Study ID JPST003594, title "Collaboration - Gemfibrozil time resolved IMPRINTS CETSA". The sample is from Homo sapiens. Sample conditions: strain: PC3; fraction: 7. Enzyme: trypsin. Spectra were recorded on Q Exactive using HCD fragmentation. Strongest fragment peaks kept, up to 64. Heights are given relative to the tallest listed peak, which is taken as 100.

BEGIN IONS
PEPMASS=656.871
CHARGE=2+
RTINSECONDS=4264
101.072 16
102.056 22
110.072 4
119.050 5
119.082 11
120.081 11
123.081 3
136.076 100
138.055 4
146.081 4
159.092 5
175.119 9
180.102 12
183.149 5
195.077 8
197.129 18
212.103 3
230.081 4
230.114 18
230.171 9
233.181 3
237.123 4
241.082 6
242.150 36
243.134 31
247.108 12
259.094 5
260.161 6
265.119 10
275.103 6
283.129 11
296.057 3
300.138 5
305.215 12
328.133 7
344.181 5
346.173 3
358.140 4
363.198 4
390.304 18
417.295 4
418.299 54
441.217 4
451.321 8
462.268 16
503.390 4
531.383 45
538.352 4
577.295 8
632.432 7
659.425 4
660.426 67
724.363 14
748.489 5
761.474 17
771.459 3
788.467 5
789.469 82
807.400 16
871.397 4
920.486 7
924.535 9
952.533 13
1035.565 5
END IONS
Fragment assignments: 136.076 -> imm Y | 789.469 -> b4 | 660.426 -> b3 | 418.299 -> b1 | 531.383 -> b2 | 242.150 -> y2-H2O | 243.134 -> y2-NH3 | 102.056 -> imm E | 230.114 -> TQ internal | 390.304 -> a1 | 761.474 -> a4 | 101.072 -> imm Q | 952.533 -> b5 | 305.215 -> cleaved tag | 247.108 -> YT-H2O internal | 265.119 -> YT internal | 924.535 -> a5 | 632.432 -> a3 | 260.161 -> y2 | 241.082 -> EE-H2O internal | 1035.565 -> b6-H2O | 259.094 -> EE internal | 344.181 -> y3-NH3 | 237.123 -> YT-CO internal | 503.390 -> a2 | 212.103 -> TQ-H2O internal | 771.459 -> b4-H2O
Putative peptide: [+304.2071]-LLEEYTQL (prob. 0.99)
Chemical formula: C54[13C]7H98N10[15N]2O19; Share of listed intensity explained: 70%; Protein: Deaminated glutathione amidase (NIT1, Q86X76); Organism: Homo sapiens; Precursor neutral mass: 1311.727 Da; Termini: one end was not made by the enzyme; Order not fixed by the main ion series: Q7-L8